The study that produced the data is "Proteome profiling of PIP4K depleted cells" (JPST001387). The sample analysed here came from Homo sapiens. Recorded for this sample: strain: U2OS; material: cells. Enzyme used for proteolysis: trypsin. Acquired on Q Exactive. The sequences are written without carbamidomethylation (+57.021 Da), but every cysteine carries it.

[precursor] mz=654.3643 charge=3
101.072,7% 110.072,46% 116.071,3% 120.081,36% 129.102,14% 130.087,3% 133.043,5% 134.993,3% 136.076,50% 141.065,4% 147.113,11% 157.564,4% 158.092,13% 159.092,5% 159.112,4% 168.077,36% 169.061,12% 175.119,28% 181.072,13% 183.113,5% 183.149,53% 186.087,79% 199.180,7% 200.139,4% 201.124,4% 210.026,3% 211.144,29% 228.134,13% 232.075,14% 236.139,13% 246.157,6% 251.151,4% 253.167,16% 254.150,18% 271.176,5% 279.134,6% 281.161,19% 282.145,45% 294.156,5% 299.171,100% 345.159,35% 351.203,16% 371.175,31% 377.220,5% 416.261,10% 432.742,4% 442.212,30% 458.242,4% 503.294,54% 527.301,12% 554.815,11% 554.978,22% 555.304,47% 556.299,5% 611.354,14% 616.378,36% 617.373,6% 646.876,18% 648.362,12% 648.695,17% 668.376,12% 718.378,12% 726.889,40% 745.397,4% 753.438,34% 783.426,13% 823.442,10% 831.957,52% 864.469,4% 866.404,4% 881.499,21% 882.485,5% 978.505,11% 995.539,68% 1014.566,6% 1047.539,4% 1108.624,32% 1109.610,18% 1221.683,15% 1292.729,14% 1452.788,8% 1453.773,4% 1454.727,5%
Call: QGIPLCALINQHLSGLAR (0.99)
PTMs: only the fixed ones | Chemical formula: C85H145N27O24S | Calculated mass: 1960.0676 Da | Error: +1.7 ppm | Explained intensity: 76% | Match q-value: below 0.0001 | Protein: Phosducin-like protein 3 (PDCL3, Q9H2J4) | Location: 122-139 | Species: Homo sapiens | Precursor neutral mass: 1960.071 Da | Order taken from the database: Q1-G2, G15-L16
Fragment ions: y1 at 175.119; y2 at 246.157; y4 at 416.261; y5 at 503.294; y6 at 616.378; y7 at 753.438; y7²⁺ at 377.220; y8 at 881.499; y9 at 995.539; y10 at 1108.624; y10²⁺ at 554.815; y11²⁺ at 611.354; y12 at 1292.729; y12²⁺ at 646.876; y13 at 1452.788; y13²⁺ at 726.889; y14²⁺ at 783.426; y15²⁺ at 831.957; y15³⁺ at 554.978; b2 at 186.087; b3 at 299.171; y8-NH3 at 864.469; y8-NH3²⁺ at 432.742; y9-NH3 at 978.505; y13-NH3²⁺ at 718.378; y15-NH3²⁺ at 823.442; b2-H2O at 168.077; b2-NH3 at 169.061; b3-H2O at 281.161; b3-NH3 at 282.145; a1 at 101.072; a2 at 158.092; a3 at 271.176; p-H2O³⁺ at 648.362; p-NH3³⁺ at 648.695; int(LS-H2O) at 183.113; int(IP-CO) at 183.149; int(IN-CO) at 200.139; int(LS) at 201.124; int(IP) at 211.144; int(IN) at 228.134; int(CA) at 232.075; int(HL) at 251.151; int(LCA) at 345.159; int(PLC) at 371.175; int(PLCA) at 442.212; int(LCAL) at 458.242; int(PLCALI) at 668.376; Imm-H at 110.072; Imm-C(cam) at 133.043